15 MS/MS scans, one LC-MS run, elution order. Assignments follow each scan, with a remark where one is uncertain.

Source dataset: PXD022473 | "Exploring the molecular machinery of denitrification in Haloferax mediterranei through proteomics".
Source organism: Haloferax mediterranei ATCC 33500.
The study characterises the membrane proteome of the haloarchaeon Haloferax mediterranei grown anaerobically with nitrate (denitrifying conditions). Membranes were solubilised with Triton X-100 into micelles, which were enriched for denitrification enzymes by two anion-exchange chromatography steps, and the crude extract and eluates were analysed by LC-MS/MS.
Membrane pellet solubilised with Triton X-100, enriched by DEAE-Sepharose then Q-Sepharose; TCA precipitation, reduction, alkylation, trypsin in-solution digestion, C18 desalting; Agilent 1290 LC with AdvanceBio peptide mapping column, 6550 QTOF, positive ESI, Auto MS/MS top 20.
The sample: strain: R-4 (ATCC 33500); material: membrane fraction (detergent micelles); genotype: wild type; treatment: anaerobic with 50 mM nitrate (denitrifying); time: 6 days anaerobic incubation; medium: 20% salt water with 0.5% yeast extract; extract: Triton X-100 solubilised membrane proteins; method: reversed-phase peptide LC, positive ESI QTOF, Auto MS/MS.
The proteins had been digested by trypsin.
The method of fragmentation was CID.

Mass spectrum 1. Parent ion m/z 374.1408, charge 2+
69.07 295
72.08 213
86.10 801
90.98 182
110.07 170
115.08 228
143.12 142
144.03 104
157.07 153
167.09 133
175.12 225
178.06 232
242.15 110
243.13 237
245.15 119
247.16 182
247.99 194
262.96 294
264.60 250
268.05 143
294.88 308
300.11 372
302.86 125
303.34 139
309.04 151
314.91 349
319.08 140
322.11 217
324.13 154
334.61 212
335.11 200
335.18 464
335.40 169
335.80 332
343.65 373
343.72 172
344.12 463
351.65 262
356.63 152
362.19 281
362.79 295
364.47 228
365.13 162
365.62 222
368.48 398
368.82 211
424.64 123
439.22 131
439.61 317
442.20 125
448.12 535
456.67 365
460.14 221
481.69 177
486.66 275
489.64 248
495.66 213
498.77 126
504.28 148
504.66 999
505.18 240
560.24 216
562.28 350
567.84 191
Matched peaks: none made
Peptide candidates: unknown
Observed mass: 746.267 Da

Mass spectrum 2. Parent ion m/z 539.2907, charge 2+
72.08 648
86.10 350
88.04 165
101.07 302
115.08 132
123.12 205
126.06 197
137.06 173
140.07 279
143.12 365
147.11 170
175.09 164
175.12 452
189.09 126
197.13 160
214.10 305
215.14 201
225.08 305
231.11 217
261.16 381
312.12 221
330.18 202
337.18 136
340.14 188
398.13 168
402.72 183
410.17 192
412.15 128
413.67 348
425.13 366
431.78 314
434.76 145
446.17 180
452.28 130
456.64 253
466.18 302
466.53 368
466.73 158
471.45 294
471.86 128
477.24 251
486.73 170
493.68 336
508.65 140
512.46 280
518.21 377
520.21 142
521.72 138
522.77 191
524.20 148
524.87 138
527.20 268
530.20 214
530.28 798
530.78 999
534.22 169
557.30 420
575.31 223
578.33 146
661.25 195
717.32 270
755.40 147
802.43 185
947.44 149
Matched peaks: none made
Peptide candidates: not identified
Observed mass: 1076.567 Da

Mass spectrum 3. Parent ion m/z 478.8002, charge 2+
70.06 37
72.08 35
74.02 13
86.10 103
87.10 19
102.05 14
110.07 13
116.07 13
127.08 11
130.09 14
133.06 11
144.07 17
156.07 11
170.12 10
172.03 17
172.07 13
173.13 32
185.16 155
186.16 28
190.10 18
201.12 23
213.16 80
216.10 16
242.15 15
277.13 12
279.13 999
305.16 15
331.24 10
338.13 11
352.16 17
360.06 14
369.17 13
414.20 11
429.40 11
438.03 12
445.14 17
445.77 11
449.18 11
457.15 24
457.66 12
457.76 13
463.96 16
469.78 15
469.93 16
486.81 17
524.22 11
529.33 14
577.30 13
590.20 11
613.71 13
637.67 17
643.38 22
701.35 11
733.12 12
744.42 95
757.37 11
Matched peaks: 331.24: y_3; 529.33: y_5; 643.38: y_6; 744.42: y_7; 213.16: b_2; 130.09: y_1-NH3; 201.12: y_2-NH3; 185.16: a_2; 469.78: precursor-H2O^2; 414.20: internal TNPT; 70.06: Imm-P; 72.08: Imm-V; 86.10: Imm-L/I
Peptide candidates:
* LVTNPTIAK (about even, 40%)
* another sequence or form (about even, 60%)
Observed mass: 955.586 Da

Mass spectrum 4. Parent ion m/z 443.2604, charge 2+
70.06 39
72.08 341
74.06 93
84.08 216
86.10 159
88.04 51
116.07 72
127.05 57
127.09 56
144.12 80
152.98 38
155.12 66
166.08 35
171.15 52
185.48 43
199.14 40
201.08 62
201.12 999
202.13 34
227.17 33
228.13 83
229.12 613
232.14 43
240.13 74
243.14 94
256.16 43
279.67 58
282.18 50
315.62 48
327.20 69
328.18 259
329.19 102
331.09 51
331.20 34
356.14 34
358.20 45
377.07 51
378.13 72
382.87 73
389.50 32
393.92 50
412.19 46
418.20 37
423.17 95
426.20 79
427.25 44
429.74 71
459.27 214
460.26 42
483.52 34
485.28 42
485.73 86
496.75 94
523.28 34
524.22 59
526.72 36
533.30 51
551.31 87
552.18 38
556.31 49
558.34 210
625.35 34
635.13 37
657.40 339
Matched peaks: 232.14: y_2; 331.20: y_3; 459.27: y_4; 558.34: y_5; 279.67: y_5^2; 657.40: y_6; 229.12: b_2; 328.18: b_3; 427.25: b_4; 88.04: a_1; 201.12: a_2; 171.15: internal VV-CO; 199.14: internal VV; 228.13: internal VQ; 72.08: Imm-V; 86.10: Imm-L/I; 202.13: a_2 isotope
Peptide candidates:
* DIVVQVGR (about even, 55%)
* another sequence or form (about even, 45%)
Observed mass: 884.506 Da

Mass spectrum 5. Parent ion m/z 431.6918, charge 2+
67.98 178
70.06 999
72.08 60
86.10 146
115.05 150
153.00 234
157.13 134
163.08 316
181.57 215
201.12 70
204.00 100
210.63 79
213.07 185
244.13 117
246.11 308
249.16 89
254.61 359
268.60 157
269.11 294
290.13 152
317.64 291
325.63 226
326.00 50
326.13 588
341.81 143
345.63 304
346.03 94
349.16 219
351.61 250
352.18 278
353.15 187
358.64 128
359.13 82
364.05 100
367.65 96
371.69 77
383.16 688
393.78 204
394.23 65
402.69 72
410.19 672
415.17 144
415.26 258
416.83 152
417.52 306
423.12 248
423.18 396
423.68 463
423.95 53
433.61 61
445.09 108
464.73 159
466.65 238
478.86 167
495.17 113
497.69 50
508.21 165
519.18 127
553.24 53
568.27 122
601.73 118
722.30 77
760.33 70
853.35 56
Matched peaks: none made
Peptide candidates: not identified
Observed mass: 861.369 Da

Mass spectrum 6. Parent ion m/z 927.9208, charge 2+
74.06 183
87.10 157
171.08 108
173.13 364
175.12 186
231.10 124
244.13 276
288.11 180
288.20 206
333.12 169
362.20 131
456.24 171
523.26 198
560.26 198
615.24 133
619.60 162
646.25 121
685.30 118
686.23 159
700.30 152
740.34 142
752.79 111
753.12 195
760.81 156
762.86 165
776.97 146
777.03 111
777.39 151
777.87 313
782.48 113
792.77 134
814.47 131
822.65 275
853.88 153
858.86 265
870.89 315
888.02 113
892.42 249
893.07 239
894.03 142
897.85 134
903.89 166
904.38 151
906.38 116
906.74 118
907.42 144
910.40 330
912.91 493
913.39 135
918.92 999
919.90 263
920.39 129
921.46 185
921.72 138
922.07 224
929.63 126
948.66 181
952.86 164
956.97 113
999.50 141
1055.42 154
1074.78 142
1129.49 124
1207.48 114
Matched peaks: none made
Peptide candidates: unassigned
Observed mass: 1853.827 Da

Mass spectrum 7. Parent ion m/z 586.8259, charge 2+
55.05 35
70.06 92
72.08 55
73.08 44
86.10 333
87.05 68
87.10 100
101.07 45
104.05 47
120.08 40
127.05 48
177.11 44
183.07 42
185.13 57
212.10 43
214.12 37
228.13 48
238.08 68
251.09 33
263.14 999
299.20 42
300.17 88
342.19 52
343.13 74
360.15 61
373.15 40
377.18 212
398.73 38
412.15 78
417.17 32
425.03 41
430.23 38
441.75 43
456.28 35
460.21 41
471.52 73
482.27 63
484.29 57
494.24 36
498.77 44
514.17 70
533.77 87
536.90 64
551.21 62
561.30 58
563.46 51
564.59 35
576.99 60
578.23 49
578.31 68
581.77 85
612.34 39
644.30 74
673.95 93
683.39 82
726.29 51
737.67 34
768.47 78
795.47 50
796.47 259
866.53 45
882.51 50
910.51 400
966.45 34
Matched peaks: none made
Peptide candidates: none found
Observed mass: 1171.637 Da

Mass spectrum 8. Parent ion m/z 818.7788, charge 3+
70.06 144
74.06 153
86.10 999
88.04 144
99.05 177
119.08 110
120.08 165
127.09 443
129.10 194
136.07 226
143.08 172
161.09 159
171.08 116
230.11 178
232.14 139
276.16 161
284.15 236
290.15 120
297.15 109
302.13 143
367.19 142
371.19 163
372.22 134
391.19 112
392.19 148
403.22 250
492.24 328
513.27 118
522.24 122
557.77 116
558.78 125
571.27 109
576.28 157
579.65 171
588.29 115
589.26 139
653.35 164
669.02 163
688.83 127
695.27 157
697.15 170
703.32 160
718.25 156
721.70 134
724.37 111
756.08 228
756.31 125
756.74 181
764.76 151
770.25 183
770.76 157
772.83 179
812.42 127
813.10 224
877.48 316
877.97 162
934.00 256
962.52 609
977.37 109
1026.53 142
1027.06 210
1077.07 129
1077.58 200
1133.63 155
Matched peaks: 934.00: y_17^2; 962.52: y_18^2; 1077.07: y_20^2; 403.22: b_4; 588.29: b_6; 372.22: y_3-NH3; 171.08: b_2-H2O; 284.15: b_3-H2O; 513.27: b_5-H2O; 571.27: b_6-NH3; 161.09: a_2; 302.13: internal ATE; 74.06: Imm-T; 86.10: Imm-L/I; 136.07: Imm-Y; 1077.58: y_20^2 isotope
Peptide candidates:
* STLTQGLATEYTLEGKTASITLR (highly likely, 90%)
Modified residues: none; Formula: C106H180N28O38; Matched intensity: 33%; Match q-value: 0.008; From protein: ABC transporter substrate-binding protein (oppA, I3R270); Location: 104-126; Protein's organism: Haloferax mediterranei; Observed mass: 2453.315 Da

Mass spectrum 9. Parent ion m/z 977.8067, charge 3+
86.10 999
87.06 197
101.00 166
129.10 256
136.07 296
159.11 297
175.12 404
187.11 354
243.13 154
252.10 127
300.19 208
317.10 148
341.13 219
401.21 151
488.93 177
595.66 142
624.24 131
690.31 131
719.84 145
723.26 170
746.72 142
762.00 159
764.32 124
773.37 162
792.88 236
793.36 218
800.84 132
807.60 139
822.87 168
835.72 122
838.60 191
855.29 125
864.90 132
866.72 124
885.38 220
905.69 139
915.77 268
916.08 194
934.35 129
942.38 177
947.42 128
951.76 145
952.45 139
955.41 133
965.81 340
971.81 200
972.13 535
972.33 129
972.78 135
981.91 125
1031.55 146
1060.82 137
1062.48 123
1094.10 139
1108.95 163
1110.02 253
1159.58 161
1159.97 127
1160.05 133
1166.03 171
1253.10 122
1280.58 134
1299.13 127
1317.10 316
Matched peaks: none made
Peptide candidates: not identified
Observed mass: 2930.398 Da

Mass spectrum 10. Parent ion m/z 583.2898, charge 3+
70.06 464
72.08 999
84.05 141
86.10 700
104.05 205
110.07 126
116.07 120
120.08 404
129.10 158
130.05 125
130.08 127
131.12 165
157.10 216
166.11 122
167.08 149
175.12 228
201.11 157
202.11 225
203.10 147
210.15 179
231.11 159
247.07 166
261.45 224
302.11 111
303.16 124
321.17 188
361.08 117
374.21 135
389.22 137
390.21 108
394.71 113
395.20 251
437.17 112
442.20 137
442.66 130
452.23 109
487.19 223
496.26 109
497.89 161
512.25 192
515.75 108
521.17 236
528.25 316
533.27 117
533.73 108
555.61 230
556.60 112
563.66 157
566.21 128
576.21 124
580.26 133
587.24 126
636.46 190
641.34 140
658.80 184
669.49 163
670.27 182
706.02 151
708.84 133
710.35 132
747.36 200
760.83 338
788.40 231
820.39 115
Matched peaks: none made
Peptide candidates: none found
Observed mass: 1746.848 Da

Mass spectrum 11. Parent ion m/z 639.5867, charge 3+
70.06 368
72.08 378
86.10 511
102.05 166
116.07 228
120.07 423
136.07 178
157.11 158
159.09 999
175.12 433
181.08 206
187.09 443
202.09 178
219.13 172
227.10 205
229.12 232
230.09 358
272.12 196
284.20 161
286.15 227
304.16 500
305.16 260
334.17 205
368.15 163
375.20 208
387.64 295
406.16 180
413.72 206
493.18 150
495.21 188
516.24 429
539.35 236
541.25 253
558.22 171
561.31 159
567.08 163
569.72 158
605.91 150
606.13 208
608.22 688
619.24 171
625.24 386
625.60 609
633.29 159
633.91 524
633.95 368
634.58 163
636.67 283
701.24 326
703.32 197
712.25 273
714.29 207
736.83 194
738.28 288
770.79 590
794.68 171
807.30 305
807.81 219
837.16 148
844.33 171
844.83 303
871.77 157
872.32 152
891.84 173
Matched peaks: none made
Peptide candidates: unidentified
Observed mass: 1915.738 Da

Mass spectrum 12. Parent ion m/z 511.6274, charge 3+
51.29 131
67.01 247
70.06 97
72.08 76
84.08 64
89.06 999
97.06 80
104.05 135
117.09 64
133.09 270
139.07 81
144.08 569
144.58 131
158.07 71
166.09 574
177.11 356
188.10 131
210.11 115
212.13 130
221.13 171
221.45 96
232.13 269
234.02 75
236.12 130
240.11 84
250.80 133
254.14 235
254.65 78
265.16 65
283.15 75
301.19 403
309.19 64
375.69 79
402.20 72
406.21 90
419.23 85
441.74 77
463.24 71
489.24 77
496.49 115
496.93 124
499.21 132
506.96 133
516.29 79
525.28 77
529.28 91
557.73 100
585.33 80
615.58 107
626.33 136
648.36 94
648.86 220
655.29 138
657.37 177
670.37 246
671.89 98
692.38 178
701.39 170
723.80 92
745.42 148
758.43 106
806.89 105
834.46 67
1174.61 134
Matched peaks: none made
Peptide candidates: none found
Observed mass: 1531.860 Da

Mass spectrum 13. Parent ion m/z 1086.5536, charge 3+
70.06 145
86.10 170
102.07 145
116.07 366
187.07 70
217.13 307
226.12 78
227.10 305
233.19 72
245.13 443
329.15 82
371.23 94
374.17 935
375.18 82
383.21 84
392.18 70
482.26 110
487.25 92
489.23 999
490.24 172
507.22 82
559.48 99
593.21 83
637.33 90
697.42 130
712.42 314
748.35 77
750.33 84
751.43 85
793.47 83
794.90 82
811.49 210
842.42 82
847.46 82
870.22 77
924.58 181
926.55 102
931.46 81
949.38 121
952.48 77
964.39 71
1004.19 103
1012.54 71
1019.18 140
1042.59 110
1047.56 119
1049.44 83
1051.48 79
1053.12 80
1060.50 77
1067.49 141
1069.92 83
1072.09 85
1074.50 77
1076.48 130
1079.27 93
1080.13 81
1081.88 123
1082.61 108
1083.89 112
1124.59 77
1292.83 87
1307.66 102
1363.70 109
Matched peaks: none made
Peptide candidates: no confident match
Observed mass: 3256.639 Da

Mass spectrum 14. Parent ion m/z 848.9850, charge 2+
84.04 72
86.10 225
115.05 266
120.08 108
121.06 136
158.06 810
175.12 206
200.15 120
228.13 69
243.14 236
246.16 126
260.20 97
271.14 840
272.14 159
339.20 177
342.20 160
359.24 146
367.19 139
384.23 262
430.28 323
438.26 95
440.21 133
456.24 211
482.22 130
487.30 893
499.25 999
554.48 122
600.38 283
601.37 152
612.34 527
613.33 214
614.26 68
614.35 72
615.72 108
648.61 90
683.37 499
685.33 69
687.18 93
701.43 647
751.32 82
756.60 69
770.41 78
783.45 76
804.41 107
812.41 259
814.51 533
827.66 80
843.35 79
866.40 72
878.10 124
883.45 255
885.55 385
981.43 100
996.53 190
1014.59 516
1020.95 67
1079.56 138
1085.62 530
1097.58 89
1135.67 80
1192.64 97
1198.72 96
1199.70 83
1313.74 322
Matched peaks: none made
Peptide candidates: unassigned
Observed mass: 1695.955 Da

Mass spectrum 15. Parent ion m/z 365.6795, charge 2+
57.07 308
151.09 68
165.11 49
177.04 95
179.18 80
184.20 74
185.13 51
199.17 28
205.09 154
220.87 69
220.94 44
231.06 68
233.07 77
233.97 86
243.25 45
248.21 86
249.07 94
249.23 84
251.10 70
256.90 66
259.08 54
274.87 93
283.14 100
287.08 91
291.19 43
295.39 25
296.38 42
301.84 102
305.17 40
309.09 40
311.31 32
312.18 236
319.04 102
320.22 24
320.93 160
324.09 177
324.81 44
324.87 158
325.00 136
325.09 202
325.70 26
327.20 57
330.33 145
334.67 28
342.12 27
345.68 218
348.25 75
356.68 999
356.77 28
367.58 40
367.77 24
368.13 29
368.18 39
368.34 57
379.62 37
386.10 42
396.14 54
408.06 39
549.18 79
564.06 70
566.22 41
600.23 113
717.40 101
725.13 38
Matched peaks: none made
Peptide candidates: no confident match
Observed mass: 729.344 Da